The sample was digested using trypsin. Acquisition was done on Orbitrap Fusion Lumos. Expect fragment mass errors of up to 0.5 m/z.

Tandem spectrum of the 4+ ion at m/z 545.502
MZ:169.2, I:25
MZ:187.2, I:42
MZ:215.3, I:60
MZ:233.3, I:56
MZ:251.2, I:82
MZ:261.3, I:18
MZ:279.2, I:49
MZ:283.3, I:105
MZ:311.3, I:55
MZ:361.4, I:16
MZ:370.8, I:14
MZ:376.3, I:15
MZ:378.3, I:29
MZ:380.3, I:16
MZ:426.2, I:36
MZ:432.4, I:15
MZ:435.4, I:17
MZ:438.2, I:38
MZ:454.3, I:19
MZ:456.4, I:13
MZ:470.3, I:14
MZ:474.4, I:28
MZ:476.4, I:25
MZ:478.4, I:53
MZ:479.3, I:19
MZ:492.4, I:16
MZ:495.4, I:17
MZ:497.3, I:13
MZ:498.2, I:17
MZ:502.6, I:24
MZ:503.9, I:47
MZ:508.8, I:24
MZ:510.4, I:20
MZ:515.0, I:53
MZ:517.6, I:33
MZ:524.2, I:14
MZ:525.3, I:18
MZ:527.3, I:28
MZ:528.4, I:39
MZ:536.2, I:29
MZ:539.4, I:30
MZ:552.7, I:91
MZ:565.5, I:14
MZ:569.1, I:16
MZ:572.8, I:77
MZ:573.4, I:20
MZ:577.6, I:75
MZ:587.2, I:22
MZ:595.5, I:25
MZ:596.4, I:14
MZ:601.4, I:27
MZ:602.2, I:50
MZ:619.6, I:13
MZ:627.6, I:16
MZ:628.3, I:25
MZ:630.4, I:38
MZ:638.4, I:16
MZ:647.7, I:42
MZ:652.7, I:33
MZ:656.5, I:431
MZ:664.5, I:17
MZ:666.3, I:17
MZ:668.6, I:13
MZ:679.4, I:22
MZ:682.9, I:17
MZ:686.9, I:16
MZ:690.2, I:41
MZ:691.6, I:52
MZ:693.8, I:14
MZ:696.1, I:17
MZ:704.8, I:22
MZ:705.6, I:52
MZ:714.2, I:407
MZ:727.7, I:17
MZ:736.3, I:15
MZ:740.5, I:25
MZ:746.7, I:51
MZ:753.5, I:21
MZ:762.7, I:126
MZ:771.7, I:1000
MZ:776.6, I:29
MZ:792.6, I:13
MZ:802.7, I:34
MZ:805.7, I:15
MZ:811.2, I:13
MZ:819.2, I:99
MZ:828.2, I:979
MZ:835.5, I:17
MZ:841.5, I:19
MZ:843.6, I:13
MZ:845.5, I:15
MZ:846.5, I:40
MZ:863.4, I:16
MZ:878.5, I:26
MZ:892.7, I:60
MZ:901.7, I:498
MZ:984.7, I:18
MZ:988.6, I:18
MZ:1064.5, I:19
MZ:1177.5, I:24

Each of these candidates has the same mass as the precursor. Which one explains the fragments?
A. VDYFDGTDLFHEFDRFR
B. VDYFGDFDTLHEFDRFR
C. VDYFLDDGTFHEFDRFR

C fits best. Ion matches (b and y): 18 for A, 16 for B and 25 for C.

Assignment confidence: firm
Explained peaks: 478.4 -> y3; 740.5 -> y5; 656.5 -> y10²⁺; 714.2 -> y11²⁺; 771.7 -> y12²⁺; 828.2 -> y13²⁺; 552.7 -> y13³⁺; 901.7 -> y14²⁺; 215.3 -> b2; 378.3 -> b3; 762.7 -> y12-H2O²⁺ or y12-NH3²⁺; 819.2 -> y13-H2O²⁺ or y13-NH3²⁺; 479.3 -> y3 13C